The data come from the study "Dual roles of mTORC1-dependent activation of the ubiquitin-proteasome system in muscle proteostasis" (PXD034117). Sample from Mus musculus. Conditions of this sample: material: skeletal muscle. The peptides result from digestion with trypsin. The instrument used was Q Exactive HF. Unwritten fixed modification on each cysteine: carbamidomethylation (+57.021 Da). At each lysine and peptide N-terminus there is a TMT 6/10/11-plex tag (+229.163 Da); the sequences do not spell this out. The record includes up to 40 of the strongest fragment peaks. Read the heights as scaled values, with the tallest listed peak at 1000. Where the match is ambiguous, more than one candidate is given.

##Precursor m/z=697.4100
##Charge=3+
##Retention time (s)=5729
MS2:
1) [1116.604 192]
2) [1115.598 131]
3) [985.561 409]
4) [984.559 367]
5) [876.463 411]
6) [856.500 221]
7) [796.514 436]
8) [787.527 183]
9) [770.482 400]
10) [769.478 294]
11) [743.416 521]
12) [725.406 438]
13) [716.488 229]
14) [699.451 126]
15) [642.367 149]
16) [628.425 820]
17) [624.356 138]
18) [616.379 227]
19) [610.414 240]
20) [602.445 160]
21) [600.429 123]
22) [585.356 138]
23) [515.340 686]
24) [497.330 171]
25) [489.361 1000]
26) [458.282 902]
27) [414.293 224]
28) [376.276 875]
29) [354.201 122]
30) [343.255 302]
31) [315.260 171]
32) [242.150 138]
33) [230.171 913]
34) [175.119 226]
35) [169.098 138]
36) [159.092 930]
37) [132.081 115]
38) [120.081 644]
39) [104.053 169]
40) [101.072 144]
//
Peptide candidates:
1. IATIPAFGTIMETVIQR (80%)
2. IATIPAFGTIMEVTIQR (10%)
The peaks leave doubt about the order of one residue pair.
Precursor neutral mass: 2089.208 Da
Peak annotations (best match): 175.119 (y1+), 616.379 (y5+), 876.463 (y7+), 343.255 (b1+), 414.293 (b2+), 515.340 (b3+), 628.425 (b4+), 796.514 (b6+), 497.330 (b3-H2O+), 610.414 (b4-H2O+), 315.260 (a1+), 600.429 (a4+), 101.072 (immonium Q), 104.053 (immonium M), 120.081 (immonium F), 230.171 (cleaved tag)